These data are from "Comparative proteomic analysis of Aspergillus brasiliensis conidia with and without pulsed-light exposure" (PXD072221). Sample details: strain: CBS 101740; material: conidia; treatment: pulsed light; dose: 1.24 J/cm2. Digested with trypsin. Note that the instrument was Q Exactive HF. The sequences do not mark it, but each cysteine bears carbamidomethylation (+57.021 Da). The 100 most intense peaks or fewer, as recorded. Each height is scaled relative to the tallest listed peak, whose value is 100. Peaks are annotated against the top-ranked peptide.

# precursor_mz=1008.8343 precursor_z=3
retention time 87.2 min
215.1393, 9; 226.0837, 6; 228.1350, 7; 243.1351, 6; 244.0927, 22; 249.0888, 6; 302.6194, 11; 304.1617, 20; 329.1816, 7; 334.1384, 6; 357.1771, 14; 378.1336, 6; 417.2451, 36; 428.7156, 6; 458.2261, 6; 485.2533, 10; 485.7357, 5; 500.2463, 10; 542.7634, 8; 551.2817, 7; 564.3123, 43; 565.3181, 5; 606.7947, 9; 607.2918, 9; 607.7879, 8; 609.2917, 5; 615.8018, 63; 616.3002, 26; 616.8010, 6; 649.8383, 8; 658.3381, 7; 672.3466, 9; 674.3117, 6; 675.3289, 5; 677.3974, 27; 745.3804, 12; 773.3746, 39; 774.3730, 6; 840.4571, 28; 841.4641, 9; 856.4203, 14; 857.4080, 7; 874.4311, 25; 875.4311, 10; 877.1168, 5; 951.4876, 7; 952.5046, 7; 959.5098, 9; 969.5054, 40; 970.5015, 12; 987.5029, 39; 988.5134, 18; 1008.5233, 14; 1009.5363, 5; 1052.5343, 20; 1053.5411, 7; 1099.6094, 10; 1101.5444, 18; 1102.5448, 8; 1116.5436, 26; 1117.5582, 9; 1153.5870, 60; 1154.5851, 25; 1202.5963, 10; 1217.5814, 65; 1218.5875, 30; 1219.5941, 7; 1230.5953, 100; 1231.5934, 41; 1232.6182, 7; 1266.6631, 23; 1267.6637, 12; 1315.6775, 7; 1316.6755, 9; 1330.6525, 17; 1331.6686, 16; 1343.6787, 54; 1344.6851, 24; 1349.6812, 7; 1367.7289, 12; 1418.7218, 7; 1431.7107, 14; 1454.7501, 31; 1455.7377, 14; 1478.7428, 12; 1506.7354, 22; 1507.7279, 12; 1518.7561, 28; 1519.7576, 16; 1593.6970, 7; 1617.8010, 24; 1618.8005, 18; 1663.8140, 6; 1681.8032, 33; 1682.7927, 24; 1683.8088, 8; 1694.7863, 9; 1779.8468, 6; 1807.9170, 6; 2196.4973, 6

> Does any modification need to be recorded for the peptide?
Yes. To be listed: oxidation on M18.

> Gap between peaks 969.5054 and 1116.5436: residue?
Delta = 147.0382; match: methionine (M) with oxidation (residue mass 147.0354).

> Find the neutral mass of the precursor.
Neutral mass: 3023.481 Da; formula: (m/z − 1.00728) × 3.

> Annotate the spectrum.
y2 +ER 304.1617 | y3 +L 417.2451 | y4 +F 564.3123 | y5 +L 677.3974 | y6 +Y 840.4571 | y7 +E 969.5054 | y7(2+) 485.2533 | y8 +M(+15.99) 1116.5436 | y9 +T 1217.5814 | y9(2+) 609.2917 | y10 +L 1330.6525 | y11 +T 1431.7107 | y12 +S 1518.7561 | y13 +Y 1681.8032 | b4 500.2463 | b6 +SS 674.3117 | b7 +V 773.3746 | b8 +T 874.4311 | b9 +L 987.5029 | b10 +N 1101.5444 | b10(2+) 551.2817 | b11 +E 1230.5953 | b11(2+) 615.8018 | b12 +I 1343.6787 | b12(2+) 672.3466 | b13 +Y 1506.7354 | b16 +STL 1807.9170 | y7-H2O 951.4876 | y8-CH4SO 1052.5343 | y9-CH4SO 1153.5870 | y10-CH4SO 1266.6631 | y12-CH4SO 1454.7501 | y13-H2O 1663.8140 | b8-H2O 856.4203 | b8-NH3 857.4080 | b8-H2O(2+) 428.7156 | b9-NH3(2+) 485.7357 | b10-NH3(2+) 542.7634 | b11-H2O(2+) 606.7947 | b11-NH3(2+) 607.2918 | a7 745.3804 | a9 959.5098 | a11 1202.5963 | a12 1315.6775 | a13 1478.7428 | internal TL 215.1393 | internal NE-H2O 226.0837 | internal LN 228.1350 | internal EI 243.1351 | internal NE 244.0927 | internal TM(+15.99) 249.0888 | internal TLN 329.1816 | internal LNE 357.1771 | internal TM(+15.99)E 378.1336 | internal TLNE 458.2261 | y4 M+1 565.3181 | b11-NH3(2+) M+1 607.7879 | b11(2+) M+1 616.3002 | b11(2+) M+2 616.8010 | b7 M+1 774.3730 | y6 M+1 841.4641 | b8 M+1 875.4311 | y7 M+1 970.5015 | b9 M+1 988.5134 | y8-CH4SO M+1 1053.5411 | b10 M+1 1102.5448 | y9-CH4SO M+1 1154.5851 | y9 M+1 1218.5875 | y9 M+2 1219.5941 | b11 M+1 1231.5934 | y10-CH4SO M+1 1267.6637 | a12 M+1 1316.6755 | b12 M+1 1344.6851 | b13 M+1 1507.7279 | y12 M+1 1519.7576 | y13 M+1 1682.7927 | y13 M+2 1683.8088

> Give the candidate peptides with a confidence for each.
VREDSSVTLNEIYSTLTM(+15.99)EYLFLER
Confidence: secure

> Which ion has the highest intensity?
That's b11 at m/z 1230.5953, in other words the first 11 residues (VREDSSVTLNE), charge 1+.

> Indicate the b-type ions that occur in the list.
b4, b6, b7, b8, b9, b10, b11, b12, b13 and b16.

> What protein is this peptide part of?
Nephrocystin 3-like N-terminal domain-containing protein (ASPBRDRAFT_211648, A0A1L9U3L0), residues 1593 to 1617.

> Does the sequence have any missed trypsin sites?
The chain stayed uncut after R2, which makes 1.